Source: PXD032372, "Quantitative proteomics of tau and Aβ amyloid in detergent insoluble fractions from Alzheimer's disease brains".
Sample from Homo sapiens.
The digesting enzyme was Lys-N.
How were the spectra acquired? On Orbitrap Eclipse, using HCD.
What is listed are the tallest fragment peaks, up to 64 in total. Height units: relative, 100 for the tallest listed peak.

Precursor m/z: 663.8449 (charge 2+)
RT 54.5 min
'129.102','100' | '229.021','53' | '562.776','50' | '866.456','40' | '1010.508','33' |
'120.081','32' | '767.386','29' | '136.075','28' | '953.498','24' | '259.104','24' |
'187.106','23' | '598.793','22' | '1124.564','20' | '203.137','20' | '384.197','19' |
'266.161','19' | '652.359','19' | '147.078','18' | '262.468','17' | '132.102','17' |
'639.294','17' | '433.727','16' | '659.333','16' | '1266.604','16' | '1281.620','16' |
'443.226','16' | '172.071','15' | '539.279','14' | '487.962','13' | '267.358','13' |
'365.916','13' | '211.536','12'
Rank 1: KHC[+57.0215]ILDVSGNAI, probability 99%
Modifications: carbamidomethylation on C3; Calculated mass: 1325.6762 Da; Mass error: -0.7 ppm; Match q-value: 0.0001; Stretches of unproven order: K1-H2, C3-I4
Ions assigned: 132.102 is y1 | 172.071 is internal GN | 187.106 is internal VS | 203.137 is y2 | 259.104 is internal SGN | 266.161 is b2 | 384.197 is b6^2 | 433.727 is b7^2 | 443.226 is y5-H2O | 539.279 is b4 | 562.776 is b10^2 | 652.359 is b5 | 767.386 is b6 | 866.456 is b7 | 953.498 is b8 | 1010.508 is b9 | 1124.564 is b10